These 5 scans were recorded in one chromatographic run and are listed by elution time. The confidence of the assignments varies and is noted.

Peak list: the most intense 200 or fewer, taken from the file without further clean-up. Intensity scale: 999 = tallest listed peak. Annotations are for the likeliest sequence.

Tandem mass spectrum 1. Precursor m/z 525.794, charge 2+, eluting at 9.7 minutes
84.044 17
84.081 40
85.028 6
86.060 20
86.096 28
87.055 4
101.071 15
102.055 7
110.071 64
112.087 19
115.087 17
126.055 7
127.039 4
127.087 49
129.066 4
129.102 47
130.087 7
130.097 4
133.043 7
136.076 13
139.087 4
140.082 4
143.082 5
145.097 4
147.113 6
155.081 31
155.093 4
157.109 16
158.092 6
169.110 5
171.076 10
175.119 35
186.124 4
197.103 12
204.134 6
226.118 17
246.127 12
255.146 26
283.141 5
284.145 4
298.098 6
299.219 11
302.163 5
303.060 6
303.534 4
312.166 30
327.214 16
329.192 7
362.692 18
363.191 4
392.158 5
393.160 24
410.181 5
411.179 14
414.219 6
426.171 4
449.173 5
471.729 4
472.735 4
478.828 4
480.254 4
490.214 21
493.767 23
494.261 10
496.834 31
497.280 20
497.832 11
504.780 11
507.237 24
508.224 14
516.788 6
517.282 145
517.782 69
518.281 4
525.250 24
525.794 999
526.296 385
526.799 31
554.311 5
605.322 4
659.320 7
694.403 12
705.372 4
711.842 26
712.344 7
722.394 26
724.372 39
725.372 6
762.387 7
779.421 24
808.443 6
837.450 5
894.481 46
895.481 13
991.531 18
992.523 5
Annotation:
175.119: y1 +R
837.450: y6
894.481: y7 +G
157.109: y1-H2O
158.092: y1-NH3
197.103: b2-NH3
516.788: p-H2O++
517.282: p-NH3++
525.794: p++
84.044: immonium E-H2O
86.096: immonium L/I
102.055: immonium E
112.087: immonium R-NH3
136.076: immonium Y
517.782: p-NH3++ isotope
518.281: p-NH3++ 2nd isotope
526.296: p++ isotope
526.799: p++ 2nd isotope
895.481: y7 isotope
Candidate peptides:
1) RGTRYELR: 0.55
2) RDPKHEIR: 0.05
3) anything else: 0.40

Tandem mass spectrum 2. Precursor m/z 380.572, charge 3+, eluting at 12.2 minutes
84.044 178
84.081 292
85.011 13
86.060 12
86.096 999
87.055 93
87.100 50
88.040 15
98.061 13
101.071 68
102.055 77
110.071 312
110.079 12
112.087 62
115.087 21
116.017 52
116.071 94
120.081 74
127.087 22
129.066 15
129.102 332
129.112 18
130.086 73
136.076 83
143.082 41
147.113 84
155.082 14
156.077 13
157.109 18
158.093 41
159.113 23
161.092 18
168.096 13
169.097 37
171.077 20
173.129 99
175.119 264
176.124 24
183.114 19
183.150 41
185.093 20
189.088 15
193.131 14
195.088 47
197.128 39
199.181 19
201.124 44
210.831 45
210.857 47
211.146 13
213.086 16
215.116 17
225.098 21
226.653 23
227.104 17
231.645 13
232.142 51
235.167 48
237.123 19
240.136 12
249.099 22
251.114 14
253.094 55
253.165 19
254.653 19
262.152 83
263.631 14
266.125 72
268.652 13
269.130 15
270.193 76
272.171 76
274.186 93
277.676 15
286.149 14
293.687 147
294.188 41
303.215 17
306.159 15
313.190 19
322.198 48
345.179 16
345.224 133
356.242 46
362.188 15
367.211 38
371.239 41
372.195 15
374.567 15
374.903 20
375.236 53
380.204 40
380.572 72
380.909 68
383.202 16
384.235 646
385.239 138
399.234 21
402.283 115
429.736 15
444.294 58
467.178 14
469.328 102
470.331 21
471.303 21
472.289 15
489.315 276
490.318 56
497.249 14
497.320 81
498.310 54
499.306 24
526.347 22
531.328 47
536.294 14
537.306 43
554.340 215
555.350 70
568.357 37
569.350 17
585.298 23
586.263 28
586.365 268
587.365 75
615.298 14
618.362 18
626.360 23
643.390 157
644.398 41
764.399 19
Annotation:
175.119: y1 +R
274.186: y2 +V
402.283: y3 +K
489.315: y4 +S
586.365: y5 +P
293.687: y5++
643.390: y6 +G
322.198: y6++
270.193: b2 +RL
384.235: b3 +N
497.320: b4 +I
554.340: b5 +G
277.676: b5++
157.109: y1-H2O
158.093: y1-NH3
193.131: y3-NH3++
471.303: y4-H2O
472.289: y4-NH3
568.357: y5-H2O
626.360: y6-NH3
313.190: y6-H2O++
253.165: b2-NH3
127.087: b2-NH3++
367.211: b3-NH3
129.112: a1
356.242: a3
469.328: a4
526.347: a5
374.567: p-H2O+++
380.572: p+++
155.082: int(GP)
185.093: int(PS)
84.081: immonium K-NH3
86.096: immonium L/I
87.055: immonium N
112.087: immonium R-NH3
87.100: immonium L/I isotope
176.124: y1 isotope
294.188: y5++ isotope
374.903: p-H2O+++ isotope
380.909: p+++ isotope
385.239: b3 isotope
470.331: a4 isotope
490.318: y4 isotope
587.365: y5 isotope
644.398: y6 isotope
Candidate peptides:
1) RLNIGPSKVR: 0.99
Backbone bonds with an ion: 8 of 9
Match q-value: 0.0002
Protein's organism: Homo sapiens
Residues the ladder does not order: R1-L2
Looks chimeric with: GHAPC[Carbamidomethyl]SSVLGR (3+, m/z 380.86): b2 195.088, y2 232.142, b3 266.125, y3 345.224, y4 444.294, y5 531.328

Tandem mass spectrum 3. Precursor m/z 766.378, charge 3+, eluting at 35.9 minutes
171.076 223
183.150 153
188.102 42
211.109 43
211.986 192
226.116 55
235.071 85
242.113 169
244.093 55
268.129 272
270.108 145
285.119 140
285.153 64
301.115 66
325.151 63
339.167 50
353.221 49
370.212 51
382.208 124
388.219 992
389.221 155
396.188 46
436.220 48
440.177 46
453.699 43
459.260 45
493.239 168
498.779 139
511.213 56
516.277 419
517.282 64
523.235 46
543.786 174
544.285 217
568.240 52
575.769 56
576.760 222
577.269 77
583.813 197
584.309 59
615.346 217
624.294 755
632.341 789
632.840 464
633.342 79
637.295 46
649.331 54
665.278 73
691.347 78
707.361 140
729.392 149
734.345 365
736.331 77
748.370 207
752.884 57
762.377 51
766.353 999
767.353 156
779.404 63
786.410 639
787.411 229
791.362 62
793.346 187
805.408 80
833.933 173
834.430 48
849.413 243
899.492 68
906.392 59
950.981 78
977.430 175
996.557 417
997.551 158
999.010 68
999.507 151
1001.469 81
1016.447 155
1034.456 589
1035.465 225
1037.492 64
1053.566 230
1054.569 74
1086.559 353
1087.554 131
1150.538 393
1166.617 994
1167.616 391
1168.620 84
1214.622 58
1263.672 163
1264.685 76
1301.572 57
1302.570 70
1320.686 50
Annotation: -
Candidate peptides: no confident match

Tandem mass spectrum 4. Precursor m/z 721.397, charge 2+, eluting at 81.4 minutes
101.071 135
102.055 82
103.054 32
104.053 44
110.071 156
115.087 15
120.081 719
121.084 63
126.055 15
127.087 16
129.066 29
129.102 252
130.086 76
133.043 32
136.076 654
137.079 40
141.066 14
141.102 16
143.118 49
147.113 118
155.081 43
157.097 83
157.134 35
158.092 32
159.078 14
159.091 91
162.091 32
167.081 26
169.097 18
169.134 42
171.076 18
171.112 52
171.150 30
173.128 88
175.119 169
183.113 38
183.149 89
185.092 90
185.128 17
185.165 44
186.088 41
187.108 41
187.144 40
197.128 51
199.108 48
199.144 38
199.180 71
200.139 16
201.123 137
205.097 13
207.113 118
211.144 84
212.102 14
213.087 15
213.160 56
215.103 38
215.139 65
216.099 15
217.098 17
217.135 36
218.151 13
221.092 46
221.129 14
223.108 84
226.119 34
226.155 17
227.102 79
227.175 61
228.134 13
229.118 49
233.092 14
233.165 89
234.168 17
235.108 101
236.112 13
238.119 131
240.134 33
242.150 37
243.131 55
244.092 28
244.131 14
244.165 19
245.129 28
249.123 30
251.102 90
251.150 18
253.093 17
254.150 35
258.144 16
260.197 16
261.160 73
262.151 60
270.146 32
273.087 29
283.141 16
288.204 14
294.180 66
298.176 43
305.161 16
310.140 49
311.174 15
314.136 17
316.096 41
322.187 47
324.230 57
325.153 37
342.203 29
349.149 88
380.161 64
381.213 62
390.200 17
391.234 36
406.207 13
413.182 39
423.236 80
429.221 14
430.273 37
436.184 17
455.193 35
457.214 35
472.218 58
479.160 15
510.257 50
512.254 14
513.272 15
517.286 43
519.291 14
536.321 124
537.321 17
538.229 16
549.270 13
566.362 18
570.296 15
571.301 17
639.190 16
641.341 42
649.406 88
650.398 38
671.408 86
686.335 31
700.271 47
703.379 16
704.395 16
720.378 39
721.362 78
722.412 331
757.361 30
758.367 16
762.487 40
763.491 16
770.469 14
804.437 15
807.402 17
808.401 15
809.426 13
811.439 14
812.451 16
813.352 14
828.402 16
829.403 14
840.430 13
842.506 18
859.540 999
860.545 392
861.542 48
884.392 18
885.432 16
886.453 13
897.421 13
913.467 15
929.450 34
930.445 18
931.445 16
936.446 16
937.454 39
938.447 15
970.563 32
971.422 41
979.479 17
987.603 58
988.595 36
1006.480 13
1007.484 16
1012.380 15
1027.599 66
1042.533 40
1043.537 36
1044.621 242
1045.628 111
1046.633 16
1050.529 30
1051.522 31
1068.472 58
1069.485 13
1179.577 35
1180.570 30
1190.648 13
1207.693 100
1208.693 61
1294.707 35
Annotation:
175.119: y1 +R
322.187: y2 +F
423.236: y3 +T
536.321: y4 +L
649.406: y5 +I
762.487: y6 +L
859.540: y7 +P
430.273: y7++
987.603: y8 +Q
1044.621: y9 +G
1207.693: y10 +Y
1294.707: y11 +S
235.108: b2 +FS
455.193: b4 +YG
158.092: y1-NH3
305.161: y2-NH3
406.207: y3-NH3
519.291: y4-NH3
842.506: y7-NH3
970.563: y8-NH3
1027.599: y9-NH3
1190.648: y10-NH3
217.098: b2-H2O
380.161: b3-H2O
207.113: a2
183.149: int(PL-CO)
186.088: int(GQ)
187.144: int(LT-CO)
197.128: int(LT-H2O)
199.180: int(LI-CO)
211.144: int(PL)
215.139: int(LT)
221.092: int(YG)
221.129: int(TF-CO)
223.108: int(SY-CO)
226.119: int(QP)
227.175: int(LI)
233.092: int(SY-H2O)
249.123: int(TF)
251.102: int(SY)
283.141: int(GQP)
324.230: int(PLI)
349.149: int(YGQ)
436.184: int(SYGQ)
101.071: immonium Q
120.081: immonium F
136.076: immonium Y
121.084: immonium F isotope
137.079: immonium Y isotope
236.112: b2 isotope
537.321: y4 isotope
763.491: y6 isotope
860.545: y7 isotope
861.542: y7 2nd isotope
1045.628: y9 isotope
1046.633: y9 2nd isotope
1208.693: y10 isotope
Candidate peptides:
1) FSYGQPLILTFR: 0.99
Backbone bonds with an ion: 11 of 11
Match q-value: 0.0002
Protein's organism: Homo sapiens
Residues the ladder does not order: none

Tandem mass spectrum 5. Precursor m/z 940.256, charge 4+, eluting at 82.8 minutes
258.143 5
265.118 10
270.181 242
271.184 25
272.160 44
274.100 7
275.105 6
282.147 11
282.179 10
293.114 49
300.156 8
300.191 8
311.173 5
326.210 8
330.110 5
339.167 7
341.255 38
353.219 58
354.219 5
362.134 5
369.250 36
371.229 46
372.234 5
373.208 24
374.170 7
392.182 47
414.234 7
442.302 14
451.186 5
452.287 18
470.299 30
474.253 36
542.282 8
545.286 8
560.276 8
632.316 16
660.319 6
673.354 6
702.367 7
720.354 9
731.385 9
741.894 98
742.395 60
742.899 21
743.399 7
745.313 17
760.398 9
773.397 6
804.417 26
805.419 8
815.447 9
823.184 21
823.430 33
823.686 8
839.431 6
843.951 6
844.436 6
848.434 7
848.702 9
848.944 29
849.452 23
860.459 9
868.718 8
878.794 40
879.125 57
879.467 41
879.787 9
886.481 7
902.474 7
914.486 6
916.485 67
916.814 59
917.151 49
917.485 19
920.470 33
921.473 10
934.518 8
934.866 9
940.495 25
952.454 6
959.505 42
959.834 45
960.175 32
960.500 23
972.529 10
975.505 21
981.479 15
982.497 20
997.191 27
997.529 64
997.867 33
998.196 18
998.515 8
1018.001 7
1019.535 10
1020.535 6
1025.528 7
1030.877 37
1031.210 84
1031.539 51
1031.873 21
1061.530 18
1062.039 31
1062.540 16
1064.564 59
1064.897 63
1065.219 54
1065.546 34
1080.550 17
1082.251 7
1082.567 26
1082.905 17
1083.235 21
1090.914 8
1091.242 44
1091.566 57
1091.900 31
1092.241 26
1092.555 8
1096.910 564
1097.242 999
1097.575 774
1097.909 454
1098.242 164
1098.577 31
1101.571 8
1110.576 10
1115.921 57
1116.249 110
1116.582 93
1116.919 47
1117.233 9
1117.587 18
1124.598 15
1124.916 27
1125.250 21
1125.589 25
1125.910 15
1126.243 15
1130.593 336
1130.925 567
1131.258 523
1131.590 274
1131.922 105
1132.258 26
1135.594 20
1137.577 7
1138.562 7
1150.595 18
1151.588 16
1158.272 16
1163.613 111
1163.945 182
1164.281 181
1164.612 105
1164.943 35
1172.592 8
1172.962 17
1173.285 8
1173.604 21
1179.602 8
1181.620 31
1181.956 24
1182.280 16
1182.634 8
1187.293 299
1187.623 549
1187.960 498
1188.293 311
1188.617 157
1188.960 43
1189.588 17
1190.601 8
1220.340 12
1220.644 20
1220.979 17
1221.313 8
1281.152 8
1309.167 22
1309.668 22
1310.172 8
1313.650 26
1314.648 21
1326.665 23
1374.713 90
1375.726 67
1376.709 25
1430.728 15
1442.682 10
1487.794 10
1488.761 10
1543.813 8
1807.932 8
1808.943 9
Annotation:
545.286: y5
632.316: y6 +S
731.385: y7 +V
981.479: y9 +SY
1080.550: y10 +V
1179.602: y11 +V
1326.665: y12 +F
741.894: y13++ +R
848.944: y15++ +VD
1061.530: y19++
878.794: y23+++
916.485: y24+++ +L
959.505: y25+++ +E
997.191: y26+++ +L
1030.877: y27+++ +T
1064.564: y28+++ +T
1096.910: y29+++ +P
1130.593: y30+++ +T
1163.613: y31+++ +V
1187.293: y32+++ +A
1220.340: y33+++ +V
270.181: b3 +VVA
369.250: b4 +V
470.299: b5 +T
860.459: b23+++
1807.932: y16-H2O
1309.167: y23-NH3++
452.287: b5-H2O
341.255: a4
442.302: a5
258.143: int(VSA)
272.160: int(AVT)
282.147: int(TPT-H2O)
300.156: int(TPT)
371.229: int(VAVT)
542.282: int(PTTLE)
271.184: b3 isotope
372.234: int(VAVT) isotope
742.395: y13++ isotope
742.899: y13++ 2nd isotope
743.399: y13++ 3rd isotope
849.452: y15++ isotope
879.125: y23+++ isotope
879.467: y23+++ 2nd isotope
916.814: y24+++ isotope
917.151: y24+++ 2nd isotope
917.485: y24+++ 3rd isotope
959.834: y25+++ isotope
960.175: y25+++ 2nd isotope
997.529: y26+++ isotope
997.867: y26+++ 2nd isotope
998.196: y26+++ 3rd isotope
1031.210: y27+++ isotope
1031.539: y27+++ 2nd isotope
1031.873: y27+++ 3rd isotope
1062.039: y19++ isotope
1062.540: y19++ 2nd isotope
1064.897: y28+++ isotope
1097.242: y29+++ isotope
1097.575: y29+++ 2nd isotope
1097.909: y29+++ 3rd isotope
1130.925: y30+++ isotope
1131.258: y30+++ 2nd isotope
1131.590: y30+++ 3rd isotope
1163.945: y31+++ isotope
1164.281: y31+++ 2nd isotope
1164.612: y31+++ 3rd isotope
1187.623: y32+++ isotope
1187.960: y32+++ 2nd isotope
1188.293: y32+++ 3rd isotope
1309.668: y23-NH3++ isotope
1310.172: y23-NH3++ 2nd isotope
1808.943: y16-H2O isotope
Candidate peptides:
1) VVAVTPTTLELGWLRPQAEVDRFVVSYVSAGNQR: 0.99
Backbone bonds with an ion: 21 of 33
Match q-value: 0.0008
Protein's organism: Homo sapiens
Residues the ladder does not order: G12-R15, P16-E19, V20-D21, S26-Y27, A30-R34
Looks chimeric with: EYVLPSFEVIVEPTEK (2+, m/z 939.99): b2 293.114, b3 392.182, y4 474.253, y6 702.367, y7 815.447, y12 1374.713, y13 1487.794

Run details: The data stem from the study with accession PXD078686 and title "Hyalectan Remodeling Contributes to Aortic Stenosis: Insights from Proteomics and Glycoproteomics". The sample under study is from Homo sapiens. Peptides were generated by digestion with trypsin. Spectra were recorded on Q Exactive HF using HCD fragmentation.